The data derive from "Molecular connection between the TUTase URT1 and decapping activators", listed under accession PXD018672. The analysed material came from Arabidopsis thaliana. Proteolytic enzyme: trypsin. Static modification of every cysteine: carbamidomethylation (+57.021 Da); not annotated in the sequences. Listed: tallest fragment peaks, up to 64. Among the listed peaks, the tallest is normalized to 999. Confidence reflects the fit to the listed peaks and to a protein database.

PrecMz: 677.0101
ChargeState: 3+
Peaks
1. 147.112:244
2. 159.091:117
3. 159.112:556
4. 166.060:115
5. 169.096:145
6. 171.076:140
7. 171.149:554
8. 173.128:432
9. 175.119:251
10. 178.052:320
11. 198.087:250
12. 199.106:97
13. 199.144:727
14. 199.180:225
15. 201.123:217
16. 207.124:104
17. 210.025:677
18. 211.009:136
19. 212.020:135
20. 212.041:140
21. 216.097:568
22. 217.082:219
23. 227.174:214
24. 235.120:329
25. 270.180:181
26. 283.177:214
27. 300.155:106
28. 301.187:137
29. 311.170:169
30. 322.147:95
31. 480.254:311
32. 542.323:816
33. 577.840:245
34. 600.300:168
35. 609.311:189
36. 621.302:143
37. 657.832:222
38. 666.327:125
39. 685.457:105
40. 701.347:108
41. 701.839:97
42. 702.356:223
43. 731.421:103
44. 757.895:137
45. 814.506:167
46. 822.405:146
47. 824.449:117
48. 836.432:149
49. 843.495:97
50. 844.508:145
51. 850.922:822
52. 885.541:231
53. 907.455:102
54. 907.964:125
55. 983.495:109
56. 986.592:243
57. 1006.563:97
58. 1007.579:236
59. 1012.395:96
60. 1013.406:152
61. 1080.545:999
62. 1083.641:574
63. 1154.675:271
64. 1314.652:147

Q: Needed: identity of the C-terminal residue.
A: Arginine, R.

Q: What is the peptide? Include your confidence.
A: GASLGELSPHPFAVADAAYR [firm, 99%]

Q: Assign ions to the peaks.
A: 175.12 y1 | 198.09 b3-H2O | 216.10 b3 | 300.16 int LGE | 311.17 b4-H2O | 480.25 y4 | 600.30 y11-H2O(2+) | 609.31 y11(2+) | 657.83 y12(2+) | 666.33 y6 | 701.35 y13(2+) | 757.90 y14(2+) | 822.41 y15(2+) | 836.43 y8 | 850.92 y16(2+) | 907.46 y17(2+) | 907.96 y17(2+) M+1 | 983.50 y9 | 1080.55 y10 | 1314.65 y12

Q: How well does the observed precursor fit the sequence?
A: Referenced to the computed m/z of 677.0094, the error is +1.0 ppm.